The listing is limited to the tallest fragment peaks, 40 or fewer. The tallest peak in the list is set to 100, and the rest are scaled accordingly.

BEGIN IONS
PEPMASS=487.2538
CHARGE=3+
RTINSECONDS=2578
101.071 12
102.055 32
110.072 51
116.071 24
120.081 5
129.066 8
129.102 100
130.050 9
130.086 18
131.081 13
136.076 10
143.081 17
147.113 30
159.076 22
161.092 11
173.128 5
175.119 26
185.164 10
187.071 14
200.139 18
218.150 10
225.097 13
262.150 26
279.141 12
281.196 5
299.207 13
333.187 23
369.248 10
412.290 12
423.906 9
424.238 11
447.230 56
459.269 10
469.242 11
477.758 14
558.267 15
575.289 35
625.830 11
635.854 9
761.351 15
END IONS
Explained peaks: y1 (175.12); y2 (262.15); y3 (333.19); y4 (447.23); y5 (575.29); y7 (761.35); b2 (200.14); b3 (299.21); b4 (412.29); y5-NH3 (558.27); y5-H2O^2 (279.14); b3-H2O (281.20); imm Q (101.07); imm E (102.06)
Rank 1: AKVISAEGEQNASR
How sure: almost certain
PTMs: none
Monoisotopic mass: 1458.7427 Da
Precursor error: -2.1 ppm
Share of listed intensity explained: 40%
Backbone bonds with an ion: 9 of 13
Measured neutral mass: 1458.740 Da

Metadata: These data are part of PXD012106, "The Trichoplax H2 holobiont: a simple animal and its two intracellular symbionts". Species of origin: Trichoplax sp. H2. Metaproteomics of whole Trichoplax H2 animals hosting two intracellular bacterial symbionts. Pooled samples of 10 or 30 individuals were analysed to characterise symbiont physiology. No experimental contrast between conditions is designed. Recorded for this sample: material: whole animals. Digestion: trypsin. Instrument = Q Exactive; fragmentation = HCD.